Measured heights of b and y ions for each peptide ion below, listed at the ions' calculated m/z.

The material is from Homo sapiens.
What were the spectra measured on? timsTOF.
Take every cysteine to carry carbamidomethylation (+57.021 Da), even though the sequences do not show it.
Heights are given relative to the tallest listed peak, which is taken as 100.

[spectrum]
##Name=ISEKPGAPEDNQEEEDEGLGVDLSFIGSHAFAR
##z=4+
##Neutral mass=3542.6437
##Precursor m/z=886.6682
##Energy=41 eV
Product m/z | I(rel) | label
--- | --- | ---
512.751 | 54 | b10++
569.772 | 56 | b11++
612.335 | 40 | b6+
683.372 | 41 | b7+
698.323 | 76 | b13++
738.883 | 34 | y14++
745.374 | 100 | y7+
795.425 | 39 | y15++
823.936 | 54 | y16++
827.366 | 49 | b15++
858.458 | 35 | y8+
909.468 | 32 | b9+
1010.492 | 64 | y19++
1075.013 | 31 | y20++
1092.558 | 19 | y10+
1138.537 | 44 | b11+
1139.535 | 31 | y21++
1395.639 | 56 | b13+

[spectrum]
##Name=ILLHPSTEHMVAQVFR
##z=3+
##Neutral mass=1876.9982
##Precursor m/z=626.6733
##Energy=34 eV
Product m/z | I(rel) | label
--- | --- | ---
477.318 | 52 | b4+
549.314 | 53 | y4+
580.300 | 49 | b10++
620.352 | 85 | y5+
629.834 | 67 | b11++
652.824 | 72 | y11++
701.351 | 78 | y12++
719.420 | 37 | y6+
762.451 | 77 | b7+
769.880 | 77 | y13++
826.422 | 100 | y14++
850.460 | 85 | y7+
891.493 | 52 | b8+
987.519 | 68 | y8+
1116.562 | 75 | y9+
1304.642 | 32 | y11+

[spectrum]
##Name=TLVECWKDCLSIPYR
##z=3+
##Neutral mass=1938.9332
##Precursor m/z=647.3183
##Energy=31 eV
Product m/z | I(rel) | label
--- | --- | ---
215.139 | 22 | b2+
314.207 | 24 | b3+
338.182 | 13 | y2+
374.721 | 4 | y6++
435.235 | 77 | y3+
548.319 | 37 | y4+
576.298 | 37 | y9++
596.760 | 23 | b9++
635.351 | 39 | y5+
669.337 | 15 | y10++
748.435 | 10 | y6+
749.352 | 50 | y11++
789.360 | 44 | b6+
813.874 | 31 | y12++
863.408 | 100 | y13++
908.466 | 16 | y7+
917.455 | 29 | b7+
919.950 | 27 | y14++
1023.493 | 26 | y8+
1151.588 | 22 | y9+
1192.513 | 25 | b9+
1337.667 | 7 | y10+

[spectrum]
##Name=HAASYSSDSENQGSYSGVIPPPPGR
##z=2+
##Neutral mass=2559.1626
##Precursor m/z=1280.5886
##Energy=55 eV
Product m/z | I(rel) | label
--- | --- | ---
523.299 | 44 | y5+
617.268 | 27 | b6+
620.352 | 79 | y6+
819.327 | 84 | b8+
889.525 | 70 | y9+
1149.444 | 100 | b11+
1283.674 | 15 | y13+

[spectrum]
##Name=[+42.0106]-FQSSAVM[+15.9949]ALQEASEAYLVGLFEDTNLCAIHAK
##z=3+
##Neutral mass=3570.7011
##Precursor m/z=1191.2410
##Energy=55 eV
Product m/z | I(rel) | label
--- | --- | ---
355.209 | 88 | y3+
539.330 | 72 | y5+
636.306 | 82 | y11++
699.361 | 100 | y6+
709.840 | 85 | y12++
794.893 | 52 | y14++
926.488 | 37 | y8+
982.501 | 89 | y17++
1018.020 | 62 | y18++
1142.562 | 49 | y10+
1271.605 | 38 | y11+
1382.187 | 74 | y25++
1418.673 | 22 | y12+
1588.779 | 69 | y14+

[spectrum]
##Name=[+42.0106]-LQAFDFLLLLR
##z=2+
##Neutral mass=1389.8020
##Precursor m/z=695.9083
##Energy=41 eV
Product m/z | I(rel) | label
--- | --- | ---
288.203 | 55 | y2+
355.198 | 44 | b3+
401.287 | 31 | y3+
514.371 | 100 | y4+
627.455 | 37 | y5+
764.361 | 25 | b6+
877.445 | 34 | b7+
990.529 | 29 | b8+
1036.619 | 88 | y8+
1103.614 | 27 | b9+

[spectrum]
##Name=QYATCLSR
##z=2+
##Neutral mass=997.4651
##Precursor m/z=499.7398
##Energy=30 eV
Product m/z | I(rel) | label
--- | --- | ---
363.166 | 47 | b3+
375.235 | 100 | y3+
535.266 | 54 | y4+
636.313 | 34 | y5+
707.350 | 56 | y6+
737.329 | 35 | b6+
824.361 | 6 | b7+
870.414 | 56 | y7+

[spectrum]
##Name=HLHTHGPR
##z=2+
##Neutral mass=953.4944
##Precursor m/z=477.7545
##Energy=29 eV
Product m/z | I(rel) | label
--- | --- | ---
251.150 | 14 | b2+
272.172 | 23 | y2+
329.193 | 10 | y3+
388.209 | 21 | b3+
466.252 | 27 | y4+
489.257 | 20 | b4+
567.300 | 38 | y5+
626.316 | 15 | b5+
683.337 | 19 | b6+
704.359 | 100 | y6+
780.390 | 16 | b7+
817.443 | 58 | y7+

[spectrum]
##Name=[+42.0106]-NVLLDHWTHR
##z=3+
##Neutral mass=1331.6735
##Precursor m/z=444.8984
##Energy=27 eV
Product m/z | I(rel) | label
--- | --- | ---
256.129 | 72 | b2+
300.156 | 51 | y4++
312.178 | 56 | y2+
369.213 | 47 | b3+
482.741 | 65 | y7++
511.259 | 56 | b8++
539.283 | 100 | y8++
579.788 | 60 | b9++
736.364 | 41 | y5+
964.475 | 20 | y7+
1077.559 | 36 | y8+